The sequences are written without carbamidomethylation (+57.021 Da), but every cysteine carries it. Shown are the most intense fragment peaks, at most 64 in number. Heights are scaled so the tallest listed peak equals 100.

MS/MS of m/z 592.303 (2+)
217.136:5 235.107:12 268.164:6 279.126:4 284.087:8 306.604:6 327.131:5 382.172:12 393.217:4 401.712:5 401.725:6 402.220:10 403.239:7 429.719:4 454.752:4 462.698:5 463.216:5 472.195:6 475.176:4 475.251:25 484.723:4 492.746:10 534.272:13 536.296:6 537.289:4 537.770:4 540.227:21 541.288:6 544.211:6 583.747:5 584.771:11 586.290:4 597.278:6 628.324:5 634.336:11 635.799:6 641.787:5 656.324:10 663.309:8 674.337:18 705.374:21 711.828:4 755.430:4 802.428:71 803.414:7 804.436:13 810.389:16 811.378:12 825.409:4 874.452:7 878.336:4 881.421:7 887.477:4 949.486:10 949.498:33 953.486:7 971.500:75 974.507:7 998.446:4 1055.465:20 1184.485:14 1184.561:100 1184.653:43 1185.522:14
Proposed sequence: AYFPATGSELK
Probability correct: 90%
Modifications: none
Chemical formula: C55H82N12O17
Calculated mass: 1182.5921 Da
Explained intensity: 24%
Bond coverage: 4 of 10
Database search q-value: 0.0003
Protein: TadG/vWA-family protein CpaL (cpaL, A0A0H3C404)
Stretches of unproven order: A1-Y2, T6-K11
Peaks accounted for: 235.107 (b2) | 382.172 (b3) | 401.725 (y8++) | 475.251 (y9++) | 634.336 (y6) | 705.374 (y7) | 802.428 (y8) | 949.498 (y9)

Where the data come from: Organism(s): Caulobacter vibrioides NA1000. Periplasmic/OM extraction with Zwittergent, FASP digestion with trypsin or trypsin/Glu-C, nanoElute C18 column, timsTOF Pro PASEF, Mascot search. Recorded for this sample: strain: NA1000; medium: PYE. Digestion of the proteins employed trypsin. Instrument = timsTOF Pro.